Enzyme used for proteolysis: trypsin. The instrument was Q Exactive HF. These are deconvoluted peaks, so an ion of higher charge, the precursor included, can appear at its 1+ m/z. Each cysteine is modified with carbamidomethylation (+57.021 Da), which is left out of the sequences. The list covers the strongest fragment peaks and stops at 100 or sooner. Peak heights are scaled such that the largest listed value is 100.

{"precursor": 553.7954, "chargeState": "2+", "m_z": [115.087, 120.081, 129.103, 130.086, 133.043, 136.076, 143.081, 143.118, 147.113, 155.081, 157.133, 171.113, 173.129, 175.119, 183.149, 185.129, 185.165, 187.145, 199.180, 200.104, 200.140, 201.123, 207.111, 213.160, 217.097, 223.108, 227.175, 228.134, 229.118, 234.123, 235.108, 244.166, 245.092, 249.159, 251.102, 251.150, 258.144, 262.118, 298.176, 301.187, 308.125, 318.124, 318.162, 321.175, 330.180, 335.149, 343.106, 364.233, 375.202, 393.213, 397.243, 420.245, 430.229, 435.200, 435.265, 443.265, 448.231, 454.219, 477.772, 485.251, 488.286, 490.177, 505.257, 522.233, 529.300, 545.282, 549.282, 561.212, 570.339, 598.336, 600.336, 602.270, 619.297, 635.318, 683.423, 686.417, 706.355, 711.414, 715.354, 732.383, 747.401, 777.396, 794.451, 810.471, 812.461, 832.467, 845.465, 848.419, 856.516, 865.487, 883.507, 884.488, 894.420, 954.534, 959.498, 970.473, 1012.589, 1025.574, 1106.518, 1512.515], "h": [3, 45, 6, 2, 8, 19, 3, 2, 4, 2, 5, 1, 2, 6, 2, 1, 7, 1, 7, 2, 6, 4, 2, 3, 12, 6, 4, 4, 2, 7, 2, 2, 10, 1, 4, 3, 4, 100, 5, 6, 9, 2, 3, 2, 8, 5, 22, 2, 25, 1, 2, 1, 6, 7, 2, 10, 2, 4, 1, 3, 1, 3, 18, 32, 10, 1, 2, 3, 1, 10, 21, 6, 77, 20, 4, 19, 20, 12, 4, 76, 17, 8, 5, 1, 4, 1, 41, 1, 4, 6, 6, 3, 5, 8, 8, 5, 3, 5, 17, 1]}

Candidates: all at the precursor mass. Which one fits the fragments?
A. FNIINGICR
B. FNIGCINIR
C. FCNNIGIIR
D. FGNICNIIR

Selected: A, FNIINGICR. b and y ions matched in the spectrum: 10 for A, 6 for B, 2 for C and 2 for D.

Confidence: highly likely, 90%
Assignments: imm(F) 120.081, imm(C(cam)) 133.043, int(GI-CO) 143.118, int(GI) 171.113, y1 175.119, int(II-CO) 199.180, int(NI-CO) 200.140, int(II) 227.175, int(NI) 228.134, a2 234.123, b2-NH3 245.092, b2 262.118, y2-NH3 318.124, y2 335.149, b3 375.202, y3 448.231, b4 488.286, y4 505.257, p-NH3 2+ 545.282, y5-NH3 602.270, y5 619.297, y6-NH3 715.354, y6 732.383, y7 845.465